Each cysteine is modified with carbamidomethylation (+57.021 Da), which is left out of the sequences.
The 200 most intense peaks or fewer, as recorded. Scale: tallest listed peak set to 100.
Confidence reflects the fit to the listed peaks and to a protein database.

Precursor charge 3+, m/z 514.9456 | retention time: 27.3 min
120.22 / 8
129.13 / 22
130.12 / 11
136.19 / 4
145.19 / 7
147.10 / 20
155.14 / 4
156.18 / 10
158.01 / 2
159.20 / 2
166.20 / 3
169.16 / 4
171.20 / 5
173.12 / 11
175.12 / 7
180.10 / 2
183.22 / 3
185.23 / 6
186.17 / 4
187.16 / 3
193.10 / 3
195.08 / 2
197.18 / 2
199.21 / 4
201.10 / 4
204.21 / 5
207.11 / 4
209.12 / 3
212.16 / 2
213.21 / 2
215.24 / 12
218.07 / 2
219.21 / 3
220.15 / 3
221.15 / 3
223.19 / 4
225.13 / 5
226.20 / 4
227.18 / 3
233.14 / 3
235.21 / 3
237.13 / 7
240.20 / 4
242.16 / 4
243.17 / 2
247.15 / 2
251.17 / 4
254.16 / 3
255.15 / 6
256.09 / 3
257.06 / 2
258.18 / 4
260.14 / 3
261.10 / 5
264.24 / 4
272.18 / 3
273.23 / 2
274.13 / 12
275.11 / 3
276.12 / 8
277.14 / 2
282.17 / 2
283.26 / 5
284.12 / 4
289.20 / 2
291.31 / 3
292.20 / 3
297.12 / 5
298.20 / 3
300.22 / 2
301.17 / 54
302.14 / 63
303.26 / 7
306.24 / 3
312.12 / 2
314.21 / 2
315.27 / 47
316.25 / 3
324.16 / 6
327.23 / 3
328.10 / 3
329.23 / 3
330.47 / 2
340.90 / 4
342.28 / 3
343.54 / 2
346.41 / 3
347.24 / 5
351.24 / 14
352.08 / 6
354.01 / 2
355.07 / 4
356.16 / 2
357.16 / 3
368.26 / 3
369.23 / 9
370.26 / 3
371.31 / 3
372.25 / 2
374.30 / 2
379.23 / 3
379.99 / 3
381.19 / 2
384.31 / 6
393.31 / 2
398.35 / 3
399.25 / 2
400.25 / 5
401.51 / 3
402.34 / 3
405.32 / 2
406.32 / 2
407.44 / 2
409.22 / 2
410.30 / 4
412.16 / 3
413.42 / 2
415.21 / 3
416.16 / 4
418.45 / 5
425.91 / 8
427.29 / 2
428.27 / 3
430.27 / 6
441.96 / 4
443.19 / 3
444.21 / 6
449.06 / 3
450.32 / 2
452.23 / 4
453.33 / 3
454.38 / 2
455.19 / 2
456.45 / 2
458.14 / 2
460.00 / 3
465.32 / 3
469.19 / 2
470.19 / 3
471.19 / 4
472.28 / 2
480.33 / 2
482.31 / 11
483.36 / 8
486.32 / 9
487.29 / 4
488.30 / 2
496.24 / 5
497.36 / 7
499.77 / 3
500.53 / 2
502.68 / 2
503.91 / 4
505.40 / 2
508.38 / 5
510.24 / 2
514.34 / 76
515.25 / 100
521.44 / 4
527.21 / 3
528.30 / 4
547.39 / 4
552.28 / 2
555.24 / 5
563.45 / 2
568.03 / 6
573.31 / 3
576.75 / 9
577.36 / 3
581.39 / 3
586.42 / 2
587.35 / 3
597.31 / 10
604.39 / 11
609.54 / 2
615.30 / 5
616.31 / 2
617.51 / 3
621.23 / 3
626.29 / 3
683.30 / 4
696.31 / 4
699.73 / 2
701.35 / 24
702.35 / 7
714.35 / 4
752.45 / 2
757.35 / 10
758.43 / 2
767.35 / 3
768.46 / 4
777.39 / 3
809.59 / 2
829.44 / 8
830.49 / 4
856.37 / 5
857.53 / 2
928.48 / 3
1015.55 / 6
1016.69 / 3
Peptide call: GSFVHSVKPGSLAEK, probability 99%
Mods: none
Chemical formula: C69H111N19O21
Error: -3.4 ppm
Matched intensity: 17%
Bonds covered: 11 of 14
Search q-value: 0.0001
Protein: Caspase recruitment domain-containing protein 11 (CARD11, Q9BXL7)
Neutral mass: 1541.815 Da
Matched peaks: 701.35 [y7], 129.13 [y1-H2O], 147.10 [y1], 351.24 [y7²⁺], 274.13 [b3-H2O or y5²⁺], 604.39 [y6], 597.31 [b6-H2O], 576.75 [y11²⁺], 120.22 [imm. F], 829.44 [y8], 276.12 [y2], 145.19 [b2], 702.35 [y7 M+1], 1015.55 [y10], 496.24 [y14³⁺], 615.30 [b6], 528.30 [b5], 830.49 [y8 M+1], 714.35 [b7], 292.20 [b3], 1016.69 [y10 M+1], 616.31 [b6 M+1]

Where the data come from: Sample origin: Homo sapiens. Sample conditions: run type: fraction series; strain: HCCLM3; material: cultured cells; health: hepatocellular carcinoma; medium: DMEM with 10% fetal bovine serum; extract: whole-cell lysate tryptic peptides, high-pH reversed-phase fractionated; fraction: 4. The proteins were cleaved with trypsin. MS instrument: Q Exactive HF | fragmentation: HCD. Fragments were measured at unit resolution, so match them within 0.5 m/z.